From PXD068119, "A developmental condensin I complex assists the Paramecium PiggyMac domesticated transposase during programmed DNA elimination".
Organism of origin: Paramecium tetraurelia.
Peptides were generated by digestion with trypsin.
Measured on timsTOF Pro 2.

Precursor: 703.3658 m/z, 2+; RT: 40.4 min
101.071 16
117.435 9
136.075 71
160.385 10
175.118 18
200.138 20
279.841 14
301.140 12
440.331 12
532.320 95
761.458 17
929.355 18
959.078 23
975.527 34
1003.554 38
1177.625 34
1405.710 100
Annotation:
532.320	y4
136.075	Y immonium
1003.554	y9
175.118	y1
761.458	y6
101.071	Q immonium
Candidates:
* (pyro)-QAGYGGQTKPIFR, probable, 90%
Monoisotopic mass: 1404.7150 Da
Mass error: +1.5 ppm
From protein: Chromosome undetermined scaffold_126, whole genome shotgun sequence (GSPATT00021462001, A0BT15)
Measured neutral mass: 1404.717 Da
Order taken from the database: Q1-Y4, G5-Q7, T8-K9, P10-F12